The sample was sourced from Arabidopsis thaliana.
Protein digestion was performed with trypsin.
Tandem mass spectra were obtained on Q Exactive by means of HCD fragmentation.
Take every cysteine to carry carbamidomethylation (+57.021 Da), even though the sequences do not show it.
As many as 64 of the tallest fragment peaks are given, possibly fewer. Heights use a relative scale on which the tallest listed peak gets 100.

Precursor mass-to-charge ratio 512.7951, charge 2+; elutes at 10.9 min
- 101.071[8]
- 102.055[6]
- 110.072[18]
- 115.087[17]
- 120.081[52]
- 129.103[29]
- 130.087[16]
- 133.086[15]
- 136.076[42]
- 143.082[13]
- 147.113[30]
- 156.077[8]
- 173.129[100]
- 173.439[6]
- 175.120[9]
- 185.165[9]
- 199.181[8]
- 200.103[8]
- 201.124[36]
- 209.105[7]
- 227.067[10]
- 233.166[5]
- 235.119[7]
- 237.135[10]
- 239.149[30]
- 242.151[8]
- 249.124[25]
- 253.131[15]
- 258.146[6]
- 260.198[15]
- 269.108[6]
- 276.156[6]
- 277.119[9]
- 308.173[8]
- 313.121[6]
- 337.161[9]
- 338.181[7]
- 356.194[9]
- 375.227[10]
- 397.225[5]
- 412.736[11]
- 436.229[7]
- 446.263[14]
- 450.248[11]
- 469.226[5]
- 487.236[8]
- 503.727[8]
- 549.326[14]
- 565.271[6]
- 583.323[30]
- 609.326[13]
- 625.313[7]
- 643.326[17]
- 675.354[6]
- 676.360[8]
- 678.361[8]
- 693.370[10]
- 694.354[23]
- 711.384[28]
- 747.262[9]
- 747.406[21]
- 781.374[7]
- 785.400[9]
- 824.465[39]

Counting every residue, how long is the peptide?
9 residues long.

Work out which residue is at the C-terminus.
K = lysine.

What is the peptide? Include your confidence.
SLIQAHVEK
Certainty: 0.99

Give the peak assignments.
{"101.071": "imm Q", "102.055": "imm E", "110.072": "imm H", "129.103": "y1-H2O+", "130.087": "y1-NH3+", "147.113": "y1+", "173.129": "a2+", "201.124": "b2+", "258.146": "y2-H2O+", "276.156": "y2+", "308.173": "int. AHV", "337.161": "int. QAH", "356.194": "y6++", "375.227": "y3+", "412.736": "y7++", "436.229": "int. QAHV", "450.248": "int. IQAH", "583.323": "y5+", "693.370": "y6-H2O+", "694.354": "y6-NH3+", "711.384": "y6+", "824.465": "y7+"}